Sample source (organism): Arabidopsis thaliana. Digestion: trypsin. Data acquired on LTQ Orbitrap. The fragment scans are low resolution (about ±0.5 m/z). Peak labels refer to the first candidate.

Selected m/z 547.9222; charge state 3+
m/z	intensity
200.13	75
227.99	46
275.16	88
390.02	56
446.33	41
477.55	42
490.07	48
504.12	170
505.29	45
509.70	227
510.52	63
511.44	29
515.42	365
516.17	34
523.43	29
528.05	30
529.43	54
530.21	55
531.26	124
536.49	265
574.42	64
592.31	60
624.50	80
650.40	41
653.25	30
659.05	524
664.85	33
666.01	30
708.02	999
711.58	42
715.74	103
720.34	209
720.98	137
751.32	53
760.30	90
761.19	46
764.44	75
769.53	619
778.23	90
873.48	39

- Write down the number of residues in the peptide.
  Residue count: 13.

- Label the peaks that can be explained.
  200.13: a2, 227.99: b2, 275.16: y2, 446.33: y7^2+, 504.12: y12-18^3+, 515.42: p-98^3+, 592.31: y5, 624.50: y10^2+, 653.25: b6-98, 659.05: y11-98^2+, 708.02: y11^2+, 715.74: y12-98^2+, 751.32: b6, 760.30: y6-18, 761.19: y6-18 iso1, 764.44: y12^2+, 778.23: y6

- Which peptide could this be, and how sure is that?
  NLS(+79.97)NLEIWSDDKK (99%)

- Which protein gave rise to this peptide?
  Probable sucrose-phosphate synthase 3 (SPS3, Q8RY24), residues 154 to 166 (shared; other genes: 1).

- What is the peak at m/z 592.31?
  Ion: y5. m/z: 592.31. Corresponds to the last 5 residues (SDDKK), charge 1+.